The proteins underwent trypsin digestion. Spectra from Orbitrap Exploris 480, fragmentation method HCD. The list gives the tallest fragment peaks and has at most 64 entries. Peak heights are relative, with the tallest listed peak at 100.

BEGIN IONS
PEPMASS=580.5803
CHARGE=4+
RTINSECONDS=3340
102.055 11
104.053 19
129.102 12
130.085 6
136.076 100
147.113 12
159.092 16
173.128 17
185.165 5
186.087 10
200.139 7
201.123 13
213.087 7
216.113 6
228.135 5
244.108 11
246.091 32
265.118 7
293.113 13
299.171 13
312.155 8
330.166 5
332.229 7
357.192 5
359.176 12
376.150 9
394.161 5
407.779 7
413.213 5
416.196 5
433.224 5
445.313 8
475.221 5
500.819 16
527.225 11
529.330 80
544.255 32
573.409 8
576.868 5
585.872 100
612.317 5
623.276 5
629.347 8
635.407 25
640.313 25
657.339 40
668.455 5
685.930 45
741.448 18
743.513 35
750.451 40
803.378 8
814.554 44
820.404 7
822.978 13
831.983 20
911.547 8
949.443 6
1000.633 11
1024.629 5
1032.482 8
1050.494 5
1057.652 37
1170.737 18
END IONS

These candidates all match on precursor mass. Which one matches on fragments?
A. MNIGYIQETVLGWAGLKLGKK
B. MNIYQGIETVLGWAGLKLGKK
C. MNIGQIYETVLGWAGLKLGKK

C: MNIGQIYETVLGWAGLKLGKK. b and y ions matched: 22 for A, 21 for B and 25 for C.

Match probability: 99%
Marked peaks:
102.06,E immonium
104.05,M immonium
129.10,y1-H2O
130.09,y1-NH3
136.08,Y immonium
147.11,y1
159.09,W immonium
173.13,internal TV-CO
186.09,internal GQ
200.14,internal NI-CO
201.12,internal TV
216.11,internal GW-CO
228.14,internal NI
244.11,internal GW
246.09,b2
265.12,internal YE-CO
293.11,internal YE
299.17,internal IGQ
312.16,internal ETV-H2O
330.17,internal ETV
332.23,y3
357.19,internal LGW
359.18,b3
376.15,internal YET-H2O
394.16,internal YET
407.78,y8²⁺
413.21,internal NIGQ
416.20,b4
445.31,y4
500.82,y9²⁺
527.23,b5-NH3
529.33,y10²⁺
544.26,b5
573.41,y5
585.87,y11²⁺
629.35,a6
635.41,y12²⁺
640.31,b6-NH3
657.34,b6
685.93,y13²⁺
741.45,y14-H2O²⁺
743.51,y7
750.45,y14²⁺
803.38,b7-NH3
814.55,y8
820.40,b7
822.98,y15-H2O²⁺
831.98,y15²⁺
949.44,b8
1000.63,y9
1032.48,b9-H2O
1050.49,b9
1057.65,y10
1170.74,y11